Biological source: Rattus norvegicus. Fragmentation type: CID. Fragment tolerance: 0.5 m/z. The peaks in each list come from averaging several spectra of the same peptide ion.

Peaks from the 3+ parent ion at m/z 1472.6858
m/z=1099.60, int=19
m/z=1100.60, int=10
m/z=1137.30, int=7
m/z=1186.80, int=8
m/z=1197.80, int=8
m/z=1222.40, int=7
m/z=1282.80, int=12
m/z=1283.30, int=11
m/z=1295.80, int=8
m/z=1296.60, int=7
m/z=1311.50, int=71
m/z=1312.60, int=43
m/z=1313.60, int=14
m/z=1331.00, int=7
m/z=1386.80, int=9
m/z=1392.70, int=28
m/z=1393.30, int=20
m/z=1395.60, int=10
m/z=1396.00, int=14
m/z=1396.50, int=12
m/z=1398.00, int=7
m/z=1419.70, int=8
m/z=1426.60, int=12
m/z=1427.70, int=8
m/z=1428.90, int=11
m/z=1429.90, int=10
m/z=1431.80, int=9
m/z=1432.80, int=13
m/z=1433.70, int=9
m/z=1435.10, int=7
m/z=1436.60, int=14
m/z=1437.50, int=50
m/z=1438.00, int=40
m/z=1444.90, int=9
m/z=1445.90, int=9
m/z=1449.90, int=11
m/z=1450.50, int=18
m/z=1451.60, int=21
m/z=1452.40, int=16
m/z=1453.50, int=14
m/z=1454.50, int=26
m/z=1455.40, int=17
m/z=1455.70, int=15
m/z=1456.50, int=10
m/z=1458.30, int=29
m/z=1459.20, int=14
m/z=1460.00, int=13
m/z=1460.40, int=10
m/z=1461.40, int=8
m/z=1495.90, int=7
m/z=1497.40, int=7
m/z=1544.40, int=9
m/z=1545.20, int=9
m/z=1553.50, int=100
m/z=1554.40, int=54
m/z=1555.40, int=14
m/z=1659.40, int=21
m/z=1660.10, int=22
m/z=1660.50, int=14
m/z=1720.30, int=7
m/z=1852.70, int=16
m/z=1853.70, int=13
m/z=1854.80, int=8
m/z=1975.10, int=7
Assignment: LKPESMYETWEDDLDGIHIVAFAEEADPDGYEFLETLK 0.90
Mods: none
Elemental formula: C200H291N43O68S
Explained intensity: 41%
Bonds covered: 15 of 37
Protein: Calsequestrin-1 (Casq1, P19633)
Protein positions: 267-304
Annotation: 1099.60: y9, 1311.50: y11, 1426.60: y12, 1497.40: y13, 1197.80: y21²⁺, 1282.80: y23²⁺, 1396.50: y25²⁺, 1454.50: y26²⁺, 1975.10: y34²⁺, 1435.10: y37³⁺, 1852.70: b15, 1137.30: b19²⁺, 1186.80: b20²⁺, 1222.40: b21²⁺, 1295.80: b22²⁺, 1395.60: b24²⁺, 1495.90: b26²⁺, 1553.50: b27²⁺, 1659.40: b29²⁺, 1100.60: y9 M+1, 1312.60: y11 M+1, 1427.70: y12 M+1, 1853.70: b15 M+1